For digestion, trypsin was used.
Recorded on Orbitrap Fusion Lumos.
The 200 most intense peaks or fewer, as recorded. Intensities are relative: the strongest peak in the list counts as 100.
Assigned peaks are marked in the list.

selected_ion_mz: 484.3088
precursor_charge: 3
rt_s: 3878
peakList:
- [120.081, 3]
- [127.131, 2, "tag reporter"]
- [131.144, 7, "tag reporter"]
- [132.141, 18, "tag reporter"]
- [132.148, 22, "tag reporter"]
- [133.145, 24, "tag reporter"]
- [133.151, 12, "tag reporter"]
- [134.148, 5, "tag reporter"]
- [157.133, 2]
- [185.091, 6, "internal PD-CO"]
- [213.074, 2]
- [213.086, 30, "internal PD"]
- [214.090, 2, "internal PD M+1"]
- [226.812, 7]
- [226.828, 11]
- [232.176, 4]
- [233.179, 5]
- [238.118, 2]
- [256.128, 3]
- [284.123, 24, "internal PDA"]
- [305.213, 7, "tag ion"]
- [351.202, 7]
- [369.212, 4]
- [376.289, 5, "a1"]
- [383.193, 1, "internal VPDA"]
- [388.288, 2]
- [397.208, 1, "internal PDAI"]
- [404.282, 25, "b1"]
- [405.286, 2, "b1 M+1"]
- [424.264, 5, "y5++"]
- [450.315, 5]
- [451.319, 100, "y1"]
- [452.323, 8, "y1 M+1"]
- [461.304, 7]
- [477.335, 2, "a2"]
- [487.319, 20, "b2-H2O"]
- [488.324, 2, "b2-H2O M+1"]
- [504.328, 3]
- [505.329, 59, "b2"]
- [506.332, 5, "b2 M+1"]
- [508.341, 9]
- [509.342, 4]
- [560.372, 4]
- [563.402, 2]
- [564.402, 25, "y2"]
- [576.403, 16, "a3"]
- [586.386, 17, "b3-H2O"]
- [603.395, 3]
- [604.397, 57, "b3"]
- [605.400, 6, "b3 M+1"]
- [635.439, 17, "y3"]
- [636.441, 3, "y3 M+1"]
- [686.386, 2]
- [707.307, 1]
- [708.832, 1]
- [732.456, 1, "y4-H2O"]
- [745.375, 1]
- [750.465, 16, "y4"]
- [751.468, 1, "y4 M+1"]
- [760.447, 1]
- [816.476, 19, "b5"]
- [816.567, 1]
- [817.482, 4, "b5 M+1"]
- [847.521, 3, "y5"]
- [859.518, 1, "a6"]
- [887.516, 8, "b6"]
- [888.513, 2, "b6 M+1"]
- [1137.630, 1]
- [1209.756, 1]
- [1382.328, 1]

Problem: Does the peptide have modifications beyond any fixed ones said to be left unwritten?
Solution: Yes, the peptide has a TMTpro tag on the N-terminus and a TMTpro tag on K8.

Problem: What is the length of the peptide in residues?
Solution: 8 residues in total.

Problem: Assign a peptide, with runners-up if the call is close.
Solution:
1. [TMTpro]-VTVPDAIK[TMTpro], confident, 99%